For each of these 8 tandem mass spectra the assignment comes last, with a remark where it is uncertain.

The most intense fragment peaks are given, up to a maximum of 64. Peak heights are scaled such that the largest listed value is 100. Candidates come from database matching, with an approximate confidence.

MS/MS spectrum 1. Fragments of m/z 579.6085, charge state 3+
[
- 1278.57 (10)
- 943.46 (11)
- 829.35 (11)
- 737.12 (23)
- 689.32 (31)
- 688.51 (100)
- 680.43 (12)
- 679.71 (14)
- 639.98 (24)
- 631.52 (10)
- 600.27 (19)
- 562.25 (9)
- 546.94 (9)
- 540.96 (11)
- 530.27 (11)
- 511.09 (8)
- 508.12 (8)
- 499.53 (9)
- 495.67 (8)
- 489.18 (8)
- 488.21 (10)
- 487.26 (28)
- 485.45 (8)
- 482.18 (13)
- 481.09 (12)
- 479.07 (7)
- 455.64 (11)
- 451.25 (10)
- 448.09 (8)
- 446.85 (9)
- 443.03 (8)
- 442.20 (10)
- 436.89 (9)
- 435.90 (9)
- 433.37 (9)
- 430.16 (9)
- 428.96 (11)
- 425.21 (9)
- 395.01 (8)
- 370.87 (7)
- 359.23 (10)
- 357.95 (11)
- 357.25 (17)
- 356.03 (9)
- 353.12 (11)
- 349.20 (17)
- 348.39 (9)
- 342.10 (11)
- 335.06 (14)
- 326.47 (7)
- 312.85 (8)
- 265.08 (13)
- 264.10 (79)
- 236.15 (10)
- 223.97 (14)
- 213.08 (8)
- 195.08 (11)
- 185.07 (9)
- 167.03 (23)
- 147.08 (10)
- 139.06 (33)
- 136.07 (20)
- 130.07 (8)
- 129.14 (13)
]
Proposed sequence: S[Phospho]PPPPTHNTQLGAPSR
Confidence: confident
Runners-up: -
Chemical formula: C71H114N23O26P
Matched intensity: 41%
Protein match: Myocyte-specific enhancer factor 2D (Mef2d, Q63943)
Measured neutral mass: 1735.804 Da
Labelled peaks: y13++ (688.51), b3-H3PO4+ (264.10), y5+ (487.26), y12++ (639.98), b2-H3PO4+ (167.03), y14++ (737.12), y6+ (600.27), y9+ (943.46), y10++ (540.96), y8+ (829.35), y3-NH3+ (342.10), y3+ (359.23), y5+ 13C (488.21), y12+ (1278.57), prec-H3PO4+++ (546.94)

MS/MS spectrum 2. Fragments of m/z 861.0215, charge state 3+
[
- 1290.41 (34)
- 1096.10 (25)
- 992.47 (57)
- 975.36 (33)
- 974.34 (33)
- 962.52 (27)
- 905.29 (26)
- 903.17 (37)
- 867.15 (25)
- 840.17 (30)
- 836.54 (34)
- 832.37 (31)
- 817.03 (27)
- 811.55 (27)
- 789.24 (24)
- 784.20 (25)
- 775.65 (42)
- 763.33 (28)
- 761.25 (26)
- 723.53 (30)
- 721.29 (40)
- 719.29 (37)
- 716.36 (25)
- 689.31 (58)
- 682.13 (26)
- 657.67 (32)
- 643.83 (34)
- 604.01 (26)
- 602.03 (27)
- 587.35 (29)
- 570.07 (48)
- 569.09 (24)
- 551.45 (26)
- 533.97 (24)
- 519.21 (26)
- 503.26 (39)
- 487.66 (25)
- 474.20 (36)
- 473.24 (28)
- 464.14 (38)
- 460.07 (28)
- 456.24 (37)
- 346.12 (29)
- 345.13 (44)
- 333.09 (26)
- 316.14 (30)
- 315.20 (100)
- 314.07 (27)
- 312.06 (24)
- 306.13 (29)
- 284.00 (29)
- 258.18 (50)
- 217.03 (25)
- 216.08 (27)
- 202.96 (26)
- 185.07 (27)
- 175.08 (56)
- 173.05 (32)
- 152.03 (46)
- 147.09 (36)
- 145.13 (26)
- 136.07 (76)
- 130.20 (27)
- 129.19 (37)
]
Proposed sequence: no reliable match
Measured neutral mass: 2580.043 Da

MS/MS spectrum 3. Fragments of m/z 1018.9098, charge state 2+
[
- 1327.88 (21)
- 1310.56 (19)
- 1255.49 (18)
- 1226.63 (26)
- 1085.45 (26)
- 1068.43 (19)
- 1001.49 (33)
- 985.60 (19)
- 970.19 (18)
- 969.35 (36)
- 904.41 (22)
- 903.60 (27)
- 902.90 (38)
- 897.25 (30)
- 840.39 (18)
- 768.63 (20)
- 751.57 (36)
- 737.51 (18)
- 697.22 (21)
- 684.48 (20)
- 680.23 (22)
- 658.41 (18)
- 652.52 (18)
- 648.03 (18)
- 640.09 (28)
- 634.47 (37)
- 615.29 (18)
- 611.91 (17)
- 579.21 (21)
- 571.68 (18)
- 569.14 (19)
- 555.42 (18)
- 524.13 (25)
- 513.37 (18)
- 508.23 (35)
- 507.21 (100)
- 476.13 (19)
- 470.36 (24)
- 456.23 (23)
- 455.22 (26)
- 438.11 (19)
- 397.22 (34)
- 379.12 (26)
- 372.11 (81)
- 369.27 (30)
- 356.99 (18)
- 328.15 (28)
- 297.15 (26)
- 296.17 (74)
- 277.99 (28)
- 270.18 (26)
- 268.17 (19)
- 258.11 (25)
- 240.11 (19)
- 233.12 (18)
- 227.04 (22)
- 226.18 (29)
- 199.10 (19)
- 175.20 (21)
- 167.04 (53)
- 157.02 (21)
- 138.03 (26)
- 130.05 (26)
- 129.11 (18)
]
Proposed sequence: unassigned
Measured neutral mass: 2035.805 Da

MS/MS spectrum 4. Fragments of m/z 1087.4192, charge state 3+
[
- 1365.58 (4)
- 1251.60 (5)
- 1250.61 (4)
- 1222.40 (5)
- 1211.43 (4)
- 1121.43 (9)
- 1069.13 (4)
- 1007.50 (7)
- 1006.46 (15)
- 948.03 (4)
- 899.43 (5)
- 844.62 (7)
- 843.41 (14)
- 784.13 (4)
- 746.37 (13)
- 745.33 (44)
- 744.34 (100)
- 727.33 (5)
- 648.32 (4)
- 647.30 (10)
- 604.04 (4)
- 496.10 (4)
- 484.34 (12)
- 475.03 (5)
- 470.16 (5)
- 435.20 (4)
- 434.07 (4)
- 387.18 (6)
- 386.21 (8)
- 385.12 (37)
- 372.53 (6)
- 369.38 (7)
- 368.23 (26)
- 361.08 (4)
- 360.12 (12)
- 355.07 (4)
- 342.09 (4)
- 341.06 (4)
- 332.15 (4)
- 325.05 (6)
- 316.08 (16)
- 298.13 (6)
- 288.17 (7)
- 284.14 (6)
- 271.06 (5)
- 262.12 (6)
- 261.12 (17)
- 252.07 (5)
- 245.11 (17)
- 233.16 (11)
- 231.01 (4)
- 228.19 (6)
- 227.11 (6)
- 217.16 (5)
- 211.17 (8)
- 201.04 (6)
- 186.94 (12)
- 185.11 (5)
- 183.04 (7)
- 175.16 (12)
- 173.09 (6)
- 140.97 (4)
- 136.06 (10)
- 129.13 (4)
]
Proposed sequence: ADEAT[Phospho]AGGSRS[Phospho]EDEDEDDEDYVPYVPLR
Confidence: tentative
Runners-up: ADEAT[Phospho]AGGS[Phospho]RSEDEDEDDEDYVPYVPLR, doubtful; ADEATAGGS[Phospho]RS[Phospho]EDEDEDDEDYVPYVPLR, doubtful
Protein match: Probable ATP-dependent RNA helicase DDX41 (Ddx41, Q91VN6)
Measured neutral mass: 3259.236 Da
Labelled peaks, taking the likeliest candidate: y6+ (744.34), y6+ 13C (745.33), y3+ (385.12), y3-NH3+ (368.23), b3+ (316.08), y8+ (1006.46), y7+ (843.41), y4+ (484.34), b2+ (186.94), y1+ (175.16), y5+ (647.30), Y immonium (136.06), y9+ (1121.43), y3+ 13C (386.21), y8+ 13C (1007.50), y3-NH3+ 13C (369.38), b5-H3PO4+ (470.16), y6-NH3+ (727.33), b17-H3PO4++ (899.43), y5+ 13C (648.32), y11+ (1365.58), y10+ (1250.61)

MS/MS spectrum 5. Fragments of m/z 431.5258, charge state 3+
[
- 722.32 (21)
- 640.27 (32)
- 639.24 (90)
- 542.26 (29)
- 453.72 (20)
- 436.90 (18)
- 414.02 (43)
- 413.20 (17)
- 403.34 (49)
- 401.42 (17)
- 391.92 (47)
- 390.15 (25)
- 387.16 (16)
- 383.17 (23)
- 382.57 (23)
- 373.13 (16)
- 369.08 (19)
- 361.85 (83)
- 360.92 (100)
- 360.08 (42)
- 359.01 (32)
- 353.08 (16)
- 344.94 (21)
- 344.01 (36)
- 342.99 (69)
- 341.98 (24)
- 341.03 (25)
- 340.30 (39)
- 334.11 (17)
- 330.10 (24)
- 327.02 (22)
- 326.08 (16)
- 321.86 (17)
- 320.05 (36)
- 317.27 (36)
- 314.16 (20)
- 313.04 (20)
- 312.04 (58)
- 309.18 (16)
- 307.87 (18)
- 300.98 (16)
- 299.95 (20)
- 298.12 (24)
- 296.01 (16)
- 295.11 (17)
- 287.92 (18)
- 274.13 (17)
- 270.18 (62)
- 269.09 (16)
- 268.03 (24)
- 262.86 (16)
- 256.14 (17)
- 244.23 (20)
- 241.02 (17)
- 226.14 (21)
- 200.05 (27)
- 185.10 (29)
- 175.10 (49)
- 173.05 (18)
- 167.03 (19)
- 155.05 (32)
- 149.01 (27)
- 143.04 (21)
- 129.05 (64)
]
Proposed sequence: GAAATTT[Phospho]PTEHR
Confidence: tentative
Runners-up: GAAAT[Phospho]TTPTEHR, doubtful; GAAATT[Phospho]TPTEHR, doubtful
Protein match: Serine/threonine-protein kinase WNK1 (Wnk1, P83741)
Measured neutral mass: 1291.556 Da
Labelled peaks, taking the likeliest candidate: y5+ (639.24), b2+ (129.05), y2+ (312.04), y1+ (175.10), y5+ 13C (640.27), y4+ (542.26), b3+ (200.05), y6-H3PO4+ (722.32), y2-NH3+ (295.11)

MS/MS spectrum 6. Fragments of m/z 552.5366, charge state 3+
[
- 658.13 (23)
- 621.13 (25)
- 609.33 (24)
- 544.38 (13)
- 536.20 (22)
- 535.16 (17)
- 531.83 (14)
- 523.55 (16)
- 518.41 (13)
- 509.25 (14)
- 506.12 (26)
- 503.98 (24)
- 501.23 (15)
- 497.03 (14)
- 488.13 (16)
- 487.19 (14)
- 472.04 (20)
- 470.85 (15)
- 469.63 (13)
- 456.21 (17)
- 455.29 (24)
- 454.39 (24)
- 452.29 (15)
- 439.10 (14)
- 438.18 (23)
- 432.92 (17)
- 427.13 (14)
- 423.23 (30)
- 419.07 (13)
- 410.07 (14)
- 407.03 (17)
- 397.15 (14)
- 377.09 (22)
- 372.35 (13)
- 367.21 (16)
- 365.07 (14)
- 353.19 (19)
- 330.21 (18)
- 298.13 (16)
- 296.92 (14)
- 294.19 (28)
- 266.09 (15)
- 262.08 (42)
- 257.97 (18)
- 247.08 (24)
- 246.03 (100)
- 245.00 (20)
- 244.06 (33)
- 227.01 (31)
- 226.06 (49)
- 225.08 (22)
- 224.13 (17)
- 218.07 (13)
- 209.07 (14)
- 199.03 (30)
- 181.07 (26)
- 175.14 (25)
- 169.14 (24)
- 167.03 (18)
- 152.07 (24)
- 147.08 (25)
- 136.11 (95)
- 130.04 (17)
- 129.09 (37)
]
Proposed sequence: ENPPVEDS[Phospho]SDEDDK
Confidence: tentative
Runners-up: ENPPVEDSS[Phospho]DEDDK, tentative
Protein match: Dolichyl-diphosphooligosaccharide--protein glycosyltransferase subunit STT3B (Stt3b, Q3TDQ1)
Measured neutral mass: 1654.588 Da
Labelled peaks, taking the likeliest candidate: b2-H2O+ (226.06), y2+ (262.08), y1-H2O+ (129.09), b2+ (244.06), y4+ (506.12), y1+ (147.08), y5+ (621.13), b4+ or y7++ (438.18), y3+ (377.09), y4-H2O+ (488.13), a5+ or b9-H2O++ (509.25)

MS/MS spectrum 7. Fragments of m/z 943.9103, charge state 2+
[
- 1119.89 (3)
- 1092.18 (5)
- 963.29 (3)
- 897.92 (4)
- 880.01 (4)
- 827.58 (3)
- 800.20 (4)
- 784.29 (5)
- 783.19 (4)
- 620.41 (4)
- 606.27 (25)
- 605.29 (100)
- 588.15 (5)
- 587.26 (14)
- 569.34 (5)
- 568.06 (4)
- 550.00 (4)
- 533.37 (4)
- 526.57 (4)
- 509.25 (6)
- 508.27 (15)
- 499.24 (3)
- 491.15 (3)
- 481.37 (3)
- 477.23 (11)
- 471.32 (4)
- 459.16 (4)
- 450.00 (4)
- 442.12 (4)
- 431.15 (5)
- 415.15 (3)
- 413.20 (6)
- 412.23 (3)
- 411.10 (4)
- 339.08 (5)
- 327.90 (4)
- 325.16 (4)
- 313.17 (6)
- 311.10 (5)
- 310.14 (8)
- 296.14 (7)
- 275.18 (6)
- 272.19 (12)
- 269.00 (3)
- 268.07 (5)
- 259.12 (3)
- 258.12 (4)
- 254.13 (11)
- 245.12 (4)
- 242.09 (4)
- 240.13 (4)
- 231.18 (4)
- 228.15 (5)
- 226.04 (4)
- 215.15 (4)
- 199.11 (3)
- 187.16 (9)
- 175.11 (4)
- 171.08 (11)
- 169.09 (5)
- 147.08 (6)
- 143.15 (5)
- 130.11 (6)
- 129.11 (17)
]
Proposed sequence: VATLNS[Phospho]EEENDPPTYK
Confidence: confident
Runners-up: -
Chemical formula: C77H120N19O34P
Matched intensity: 55%
Protein match: Vigilin (Hdlbp, Q8VDJ3)
Measured neutral mass: 1885.806 Da
Labelled peaks: y5+ (605.29), y5+ 13C (606.27), y1-H2O+ (129.11), y4+ (508.27), y5-H2O+ (587.26), b3+ (272.19), b2+ (171.08), b3-H2O+ (254.13), y2+ (310.14), y1+ (147.08), y4+ 13C (509.25), y5-H2O+ 13C (588.15), a2+ (143.15), y3+ (411.10), a5+ (471.32), b5+ (499.24), b5-H2O+ (481.37), y4-NH3+ (491.15)

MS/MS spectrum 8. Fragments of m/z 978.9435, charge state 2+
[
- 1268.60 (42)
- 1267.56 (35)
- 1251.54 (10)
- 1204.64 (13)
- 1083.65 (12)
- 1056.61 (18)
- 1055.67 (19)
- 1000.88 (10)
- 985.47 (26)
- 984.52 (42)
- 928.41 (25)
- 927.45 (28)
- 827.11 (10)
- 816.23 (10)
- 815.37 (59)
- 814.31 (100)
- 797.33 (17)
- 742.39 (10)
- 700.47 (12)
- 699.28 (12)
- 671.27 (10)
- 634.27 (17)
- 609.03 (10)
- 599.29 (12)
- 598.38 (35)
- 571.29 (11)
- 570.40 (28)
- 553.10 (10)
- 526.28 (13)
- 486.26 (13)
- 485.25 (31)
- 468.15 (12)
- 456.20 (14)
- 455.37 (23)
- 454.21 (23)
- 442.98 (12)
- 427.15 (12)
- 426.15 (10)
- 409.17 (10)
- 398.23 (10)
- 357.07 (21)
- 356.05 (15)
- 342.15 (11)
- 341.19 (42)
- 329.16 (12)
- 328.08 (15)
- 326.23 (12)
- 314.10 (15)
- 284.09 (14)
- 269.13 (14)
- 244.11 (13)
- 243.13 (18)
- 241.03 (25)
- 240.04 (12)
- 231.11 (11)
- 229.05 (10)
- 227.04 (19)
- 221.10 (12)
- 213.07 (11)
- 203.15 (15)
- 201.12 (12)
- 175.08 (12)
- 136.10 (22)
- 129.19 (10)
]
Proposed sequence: RTVQLTDLGVS[Phospho]DLEEDS
Confidence: confident
Runners-up: -
Chemical formula: C77H130N21O36P
Matched intensity: 46%
Protein match: ATP-dependent RNA helicase DDX55 (Ddx55, Q6ZPL9)
Measured neutral mass: 1955.872 Da
Labelled peaks: b7+ (814.31), b7+ 13C (815.37), b9+ (984.52), b5+ (598.38), b12-H3PO4+ (1267.56), b4+ (485.25), a5+ (570.40), b8+ (927.45), b9+ 13C (985.47), b2-NH3+ (241.03), b3+ (357.07), b12-H3PO4++ (634.27), b7-NH3+ (797.33), b4+ 13C (486.26), b5+ 13C (599.29), b2-H2O+ (240.04), b10+ (1083.65), b4-NH3+ (468.15), y2+ (221.10), b6+ (699.28)

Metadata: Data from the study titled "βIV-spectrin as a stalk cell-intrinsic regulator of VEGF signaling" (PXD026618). Sample source (organism): Mus musculus. Instrument = Orbitrap Fusion Lumos. The fragment scans are low resolution (about ±0.5 m/z).